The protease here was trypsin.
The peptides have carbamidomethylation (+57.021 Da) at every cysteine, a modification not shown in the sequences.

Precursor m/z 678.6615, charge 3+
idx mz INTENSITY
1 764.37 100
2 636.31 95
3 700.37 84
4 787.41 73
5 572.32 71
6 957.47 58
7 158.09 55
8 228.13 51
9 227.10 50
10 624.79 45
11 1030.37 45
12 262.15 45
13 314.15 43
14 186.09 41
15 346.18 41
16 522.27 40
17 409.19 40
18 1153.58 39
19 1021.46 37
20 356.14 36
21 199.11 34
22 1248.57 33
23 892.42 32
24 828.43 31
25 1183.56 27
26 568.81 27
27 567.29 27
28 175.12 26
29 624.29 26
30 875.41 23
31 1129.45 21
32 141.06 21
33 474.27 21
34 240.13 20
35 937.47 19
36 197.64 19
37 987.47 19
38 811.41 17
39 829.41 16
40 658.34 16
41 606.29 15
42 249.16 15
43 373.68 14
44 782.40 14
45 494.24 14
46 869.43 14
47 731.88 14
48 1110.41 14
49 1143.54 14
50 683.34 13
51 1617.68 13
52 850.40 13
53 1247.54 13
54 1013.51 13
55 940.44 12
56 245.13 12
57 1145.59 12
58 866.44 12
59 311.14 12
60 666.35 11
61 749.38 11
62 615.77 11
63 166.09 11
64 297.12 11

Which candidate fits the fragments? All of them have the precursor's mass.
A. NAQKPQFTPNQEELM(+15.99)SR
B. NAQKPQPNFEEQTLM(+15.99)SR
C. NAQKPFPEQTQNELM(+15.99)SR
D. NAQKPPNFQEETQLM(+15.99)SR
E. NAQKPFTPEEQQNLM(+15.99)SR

Answer: E

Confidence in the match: 0.99
Peak assignments:
175.12 y_1
262.15 y_2
409.19 y_3
522.27 y_4
636.31 y_5
764.37 y_6
892.42 y_7
1021.46 y_8
1247.54 y_10
624.29 y_10^2
186.09 b_2
314.15 b_3
787.41 b_7
1013.51 b_9
245.13 y_2-17
572.32 y_5-64
373.68 y_6-18^2
828.43 y_7-64
875.41 y_7-17
957.47 y_8-64
615.77 y_10-17^2
297.12 b_3-17
866.44 b_8-18
158.09 a_2
199.11 int TP
227.10 int PE
228.13 int NL
346.18 int PFT
356.14 int PEE
474.27 int KPFT